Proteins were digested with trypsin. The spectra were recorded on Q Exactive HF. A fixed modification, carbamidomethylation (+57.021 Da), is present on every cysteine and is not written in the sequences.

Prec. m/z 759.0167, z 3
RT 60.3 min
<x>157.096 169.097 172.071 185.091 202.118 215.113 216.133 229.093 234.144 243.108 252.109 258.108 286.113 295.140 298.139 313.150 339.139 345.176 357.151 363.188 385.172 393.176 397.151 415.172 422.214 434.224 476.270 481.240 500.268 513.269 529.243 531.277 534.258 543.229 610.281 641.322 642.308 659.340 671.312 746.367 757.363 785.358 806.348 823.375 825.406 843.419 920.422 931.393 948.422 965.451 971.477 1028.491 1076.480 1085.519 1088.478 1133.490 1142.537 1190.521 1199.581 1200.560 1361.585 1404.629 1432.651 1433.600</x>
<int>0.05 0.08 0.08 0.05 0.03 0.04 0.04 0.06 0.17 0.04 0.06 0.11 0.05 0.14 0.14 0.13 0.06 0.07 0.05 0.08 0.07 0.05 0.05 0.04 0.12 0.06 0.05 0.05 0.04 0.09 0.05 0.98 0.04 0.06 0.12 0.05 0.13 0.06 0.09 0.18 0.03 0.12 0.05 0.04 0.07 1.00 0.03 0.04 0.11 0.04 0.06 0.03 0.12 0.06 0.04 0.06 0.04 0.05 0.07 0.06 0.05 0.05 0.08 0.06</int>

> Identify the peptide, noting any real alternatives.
{"AADYLHNYQGGGGGAPSQPAESK": 0.99}

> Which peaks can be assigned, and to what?
157.096 = int(PS-28), 169.097 = int(AP), 172.071 = int(GGG), 185.091 = int(PS), 216.133 = y2-18, 229.093 = int(GGGG), 234.144 = y2, 243.108 = int(QGG), 252.109 = int(HN), 258.108 = b3, 295.140 = int(PSQ-18), 298.139 = int(PAE), 313.150 = int(PSQ), 345.176 = y3-18, 363.188 = y3, 385.172 = int(PAES), 415.172 = int(HNY), 422.214 = y8^2, 434.224 = y4, 481.240 = int(PSQPA), 513.269 = y5-18, 529.243 = int(DYLH), 531.277 = y5, 534.258 = b5, 543.229 = int(HNYQ), 610.281 = int(PSQPAE), 641.322 = y6-18, 642.308 = y6-17, 659.340 = y6, 671.312 = b6, 746.367 = y7, 757.363 = a7, 785.358 = b7, 825.406 = y8-18, 843.419 = y8, 920.422 = a8, 931.393 = b8-17, 948.422 = b8, 971.477 = y10, 1028.491 = y11, 1076.480 = b9, 1085.519 = y12, 1133.490 = b10, 1142.537 = y13, 1190.521 = b11, 1361.585 = b14

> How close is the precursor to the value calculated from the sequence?
Theoretical m/z 759.0173; mass error -0.8 ppm.